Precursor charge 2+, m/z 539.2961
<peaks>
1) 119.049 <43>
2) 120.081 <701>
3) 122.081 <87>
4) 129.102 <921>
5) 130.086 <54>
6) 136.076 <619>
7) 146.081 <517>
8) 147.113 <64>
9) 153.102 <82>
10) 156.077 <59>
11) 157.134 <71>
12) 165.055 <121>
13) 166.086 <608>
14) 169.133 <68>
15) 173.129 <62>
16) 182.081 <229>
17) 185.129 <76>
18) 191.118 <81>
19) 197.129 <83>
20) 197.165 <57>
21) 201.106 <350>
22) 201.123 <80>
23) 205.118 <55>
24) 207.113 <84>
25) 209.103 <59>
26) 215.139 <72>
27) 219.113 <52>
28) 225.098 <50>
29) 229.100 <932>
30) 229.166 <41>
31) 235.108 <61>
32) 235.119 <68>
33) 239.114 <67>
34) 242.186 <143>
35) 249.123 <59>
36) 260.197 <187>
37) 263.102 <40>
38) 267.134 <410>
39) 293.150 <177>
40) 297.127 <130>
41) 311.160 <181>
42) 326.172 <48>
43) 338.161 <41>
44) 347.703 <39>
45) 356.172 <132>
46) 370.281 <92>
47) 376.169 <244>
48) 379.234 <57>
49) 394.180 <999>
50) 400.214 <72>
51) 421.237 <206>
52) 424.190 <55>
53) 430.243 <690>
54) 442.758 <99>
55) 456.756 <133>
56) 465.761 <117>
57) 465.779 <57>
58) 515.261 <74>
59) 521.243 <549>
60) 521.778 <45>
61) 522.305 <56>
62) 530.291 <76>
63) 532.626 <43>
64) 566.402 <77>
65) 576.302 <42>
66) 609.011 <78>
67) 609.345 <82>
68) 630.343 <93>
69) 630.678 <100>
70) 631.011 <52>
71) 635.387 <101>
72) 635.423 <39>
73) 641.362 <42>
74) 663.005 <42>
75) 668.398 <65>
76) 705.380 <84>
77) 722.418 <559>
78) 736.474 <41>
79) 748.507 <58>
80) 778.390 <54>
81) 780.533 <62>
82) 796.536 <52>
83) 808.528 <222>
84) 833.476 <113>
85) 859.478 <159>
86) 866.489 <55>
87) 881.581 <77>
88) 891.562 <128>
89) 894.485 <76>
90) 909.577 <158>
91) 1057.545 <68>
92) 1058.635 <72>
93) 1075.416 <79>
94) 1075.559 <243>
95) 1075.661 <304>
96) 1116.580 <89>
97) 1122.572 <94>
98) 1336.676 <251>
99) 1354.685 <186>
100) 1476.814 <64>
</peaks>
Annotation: 120.081: F immonium; 166.086: y(1); 191.118: a(2); 219.113: b(2); 338.161: b(3)-18; 356.172: b(3); 400.214: b(7)^2; 421.237: y(7)-18^2; 430.243: y(7)^2; 456.756: b(8)^2; 465.761: y(8)^2; 522.305: y(4); 530.291: precursor-18^2; 635.387: y(5); 722.418: y(6); 859.478: y(7)
ID: FAHSIRSIF
Conf.: 99%
Mods: none
Molecular formula: C51H76N14O12
Monoisotopic mass: 1076.5767 Da
Matched intensity: 24%
Bond coverage: 7 of 8
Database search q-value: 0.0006
Protein match: WASH complex subunit 4 (WASHC4, Q2M389)
Protein positions: 288-296
Taxon: Homo sapiens

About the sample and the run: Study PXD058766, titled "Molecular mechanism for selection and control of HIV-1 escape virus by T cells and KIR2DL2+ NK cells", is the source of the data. Species listed for the study: Homo sapiens and Human immunodeficiency virus 1. Experimental condition: strain: CD4.221-C*12:02; material: B lymphoblastoid cells; treatment: HIV-1 NL4-3 PolV472A infection; genotype: virus Pol V472A mutant; time: 3 days post infection; extract: HLA class I peptides (W6/32 immunoprecipitation); fraction: odd fraction pool. The peptides were analyzed without enzymatic digestion. The measurements were made on Q Exactive HF.